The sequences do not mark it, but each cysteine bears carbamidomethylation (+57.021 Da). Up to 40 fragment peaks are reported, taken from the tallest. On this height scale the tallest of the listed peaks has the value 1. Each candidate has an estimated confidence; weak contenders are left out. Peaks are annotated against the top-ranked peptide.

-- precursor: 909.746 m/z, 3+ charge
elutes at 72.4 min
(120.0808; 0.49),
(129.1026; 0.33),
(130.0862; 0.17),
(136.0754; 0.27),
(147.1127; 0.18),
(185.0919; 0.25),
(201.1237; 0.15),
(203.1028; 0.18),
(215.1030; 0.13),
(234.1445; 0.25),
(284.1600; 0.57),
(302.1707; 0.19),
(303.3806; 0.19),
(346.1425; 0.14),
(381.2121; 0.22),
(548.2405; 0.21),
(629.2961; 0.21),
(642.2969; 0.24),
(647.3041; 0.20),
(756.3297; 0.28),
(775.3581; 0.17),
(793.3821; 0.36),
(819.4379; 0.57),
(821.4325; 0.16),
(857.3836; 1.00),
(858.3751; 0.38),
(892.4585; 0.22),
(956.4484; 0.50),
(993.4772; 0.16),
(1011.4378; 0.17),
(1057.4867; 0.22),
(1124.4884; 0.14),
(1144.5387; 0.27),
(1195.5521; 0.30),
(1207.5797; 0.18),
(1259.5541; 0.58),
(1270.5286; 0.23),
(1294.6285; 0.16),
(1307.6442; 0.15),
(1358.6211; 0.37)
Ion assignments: 120.0808 immonium F, 129.1026 y1-H2O, 130.0862 y1-NH3, 136.0754 immonium Y, 147.1127 y1, 185.0919 b2-H2O, 201.1237 int TV, 203.1028 b2, 215.1030 int DV, 234.1445 y2, 284.1600 b3-H2O, 302.1707 b3, 346.1425 int VMD, 381.2121 y3, 548.2405 b5, 629.2961 b6-H2O, 642.2969 y5, 647.3041 b6, 756.3297 y6, 793.3821 y15(2+), 857.3836 y7, 956.4484 y8, 1011.4378 b9, 1057.4867 y9, 1124.4884 b10-H2O, 1144.5387 y10, 1195.5521 y11-CH4SO, 1259.5541 y11, 1270.5286 b12, 1294.6285 y12-CH4SO, 1358.6211 y12
Likeliest peptide: TTVMDVYNSMAGVVDSTVTNNM(+15.99)FSK, confident, 99%
Calculated mass: 2726.2238 Da; Explained intensity: 80%; Bond coverage: 18 of 24; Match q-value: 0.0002; Neutral mass: 2726.216 Da; Residues whose order the peaks leave open: M4-D5, Y7-S9, A11-G12, N21-M22

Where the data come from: Proteins were proteolysed with trypsin. For these spectra the fragmentation method was HCD.